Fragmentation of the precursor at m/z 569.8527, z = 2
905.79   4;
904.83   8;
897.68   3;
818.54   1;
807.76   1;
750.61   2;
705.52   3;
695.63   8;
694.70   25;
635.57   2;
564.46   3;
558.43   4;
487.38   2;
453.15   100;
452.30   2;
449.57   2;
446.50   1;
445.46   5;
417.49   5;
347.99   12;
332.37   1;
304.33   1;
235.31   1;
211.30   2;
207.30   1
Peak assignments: [(207.30, "a2"), (235.31, "b2"), (304.33, "a3"), (332.37, "b3"), (347.99, "y6 2+"), (417.49, "a4"), (445.46, "b4"), (446.50, "b4 isotope"), (453.15, "y8 2+"), (694.70, "y6"), (695.63, "y6 isotope"), (904.83, "y8"), (905.79, "y8 isotope")]
Top candidate: SFPLPPLIVR
Est. probability: 0.90
Mods: none; Molecular formula: C56H91N13O12; Calculated mass: 1137.6910 Da; Error: -0.1 ppm; Matched intensity: 86%; Order not shown by the fragments: S1-F2, P5-R10

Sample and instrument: organism=Selaginella moellendorffii. The sample: run type: fraction series; material: green tissue; extract: native protein extract, size exclusion chromatography; fraction: SEC fraction 20. The enzyme used for digestion was trypsin. Mass spectrometer: Orbitrap Fusion Lumos. Expect fragment mass errors of up to 0.5 m/z.